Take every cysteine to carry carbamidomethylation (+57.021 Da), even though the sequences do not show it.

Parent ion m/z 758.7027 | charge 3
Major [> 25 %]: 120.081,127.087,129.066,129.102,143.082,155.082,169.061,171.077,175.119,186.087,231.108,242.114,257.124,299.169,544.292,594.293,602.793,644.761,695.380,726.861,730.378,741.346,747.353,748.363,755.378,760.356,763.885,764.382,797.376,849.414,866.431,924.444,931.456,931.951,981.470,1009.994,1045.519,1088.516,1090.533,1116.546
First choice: GQAGVMGFP[+15.9949]GP[+15.9949]KGAAGEP[+15.9949]GKAGER (30%)
Precursor neutral mass: 2273.086 Da
Ions assigned:
  186.087 b2
  175.119 y1
  763.885 y16^2
  169.061 b2-17
  931.456 y19^2
  257.124 b3
  120.081 imm(F)
  730.378 y7
  755.378 y16-17^2
  299.169 int GP[+15.9949]K

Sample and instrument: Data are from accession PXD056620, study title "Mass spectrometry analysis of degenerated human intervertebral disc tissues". Origin (species): Homo sapiens. The sample: material: intervertebral disc; clinical group: degenerative disc disease. Enzyme used for proteolysis: trypsin. Acquisition details: instrument Q Exactive HF, fragmentation HCD.